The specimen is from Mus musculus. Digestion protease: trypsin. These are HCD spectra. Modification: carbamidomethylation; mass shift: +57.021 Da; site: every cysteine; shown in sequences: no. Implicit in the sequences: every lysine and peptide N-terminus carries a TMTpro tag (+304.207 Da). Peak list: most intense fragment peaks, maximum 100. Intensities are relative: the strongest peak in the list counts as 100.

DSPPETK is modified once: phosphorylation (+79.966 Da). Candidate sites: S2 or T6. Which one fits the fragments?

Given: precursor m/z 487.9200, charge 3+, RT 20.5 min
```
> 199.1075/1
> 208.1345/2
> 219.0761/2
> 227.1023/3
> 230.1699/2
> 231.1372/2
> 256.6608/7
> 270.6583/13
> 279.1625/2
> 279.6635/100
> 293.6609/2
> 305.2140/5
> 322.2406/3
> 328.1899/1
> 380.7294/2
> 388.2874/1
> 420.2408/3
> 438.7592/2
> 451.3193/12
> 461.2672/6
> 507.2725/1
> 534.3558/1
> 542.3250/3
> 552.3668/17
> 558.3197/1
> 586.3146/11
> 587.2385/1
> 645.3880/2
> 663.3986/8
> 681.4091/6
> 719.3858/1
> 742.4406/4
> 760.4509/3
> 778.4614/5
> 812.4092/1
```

It is on S2, making the peptide DS(ph)PPETK. Agreement with y2 at 552.3668, y3 at 681.4091 and y4 at 778.4614 is found for S2 but not for T6.

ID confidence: 99%
Marked peaks: 305.2140 = intact tag | 380.7294 = y4-H2O^2+ | 420.2408 = b1 | 451.3193 = y1 | 534.3558 = y2-H2O | 552.3668 = y2 | 586.3146 = b3-H3PO4 | 587.2385 = b2 | 663.3986 = y3-H2O | 681.4091 = y3 | 760.4509 = y4-H2O | 778.4614 = y4 | 812.4092 = b5-H3PO4